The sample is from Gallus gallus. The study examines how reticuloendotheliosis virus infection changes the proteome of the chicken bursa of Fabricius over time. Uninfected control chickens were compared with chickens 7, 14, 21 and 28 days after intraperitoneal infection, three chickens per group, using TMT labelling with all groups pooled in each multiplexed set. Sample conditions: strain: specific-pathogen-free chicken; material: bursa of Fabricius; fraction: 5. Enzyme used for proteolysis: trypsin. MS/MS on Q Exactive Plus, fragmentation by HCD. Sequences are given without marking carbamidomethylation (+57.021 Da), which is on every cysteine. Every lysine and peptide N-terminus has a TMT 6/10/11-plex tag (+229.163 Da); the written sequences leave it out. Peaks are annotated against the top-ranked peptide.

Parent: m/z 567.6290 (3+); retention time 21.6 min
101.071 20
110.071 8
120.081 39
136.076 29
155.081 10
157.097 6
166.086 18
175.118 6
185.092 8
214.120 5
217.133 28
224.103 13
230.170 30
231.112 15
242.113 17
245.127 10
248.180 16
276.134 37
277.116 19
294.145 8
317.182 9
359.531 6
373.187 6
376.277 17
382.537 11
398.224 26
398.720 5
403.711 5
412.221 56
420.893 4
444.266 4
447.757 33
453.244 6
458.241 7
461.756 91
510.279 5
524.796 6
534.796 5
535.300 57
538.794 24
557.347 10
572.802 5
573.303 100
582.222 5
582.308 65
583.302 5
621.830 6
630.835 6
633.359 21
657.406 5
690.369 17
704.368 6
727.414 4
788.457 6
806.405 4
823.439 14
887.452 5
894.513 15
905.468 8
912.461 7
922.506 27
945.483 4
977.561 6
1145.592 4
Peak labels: whole tag at 230.170 | imm Y at 136.076 | y3+ at 633.359 | y1+ at 376.277 | b3+ at 557.347 | y3++ at 317.182 | b6+ at 905.468 | y4++ at 398.720 | b6-H2O+ at 887.452 | b2+ at 444.266
Candidate: VDLTCSYPCK (confidence 90%)
Modified residues: only the fixed ones
Share of listed intensity explained: 13%
Bond coverage: 5 of 9
From protein: Polymeric immunoglobulin receptor (PIGR, A0A8V1ACV0)
Protein positions: 387-396
Taxon: Gallus gallus
Measured neutral mass: 1699.865 Da
Order taken from the database: V1-D2, T4-S6, P8-C9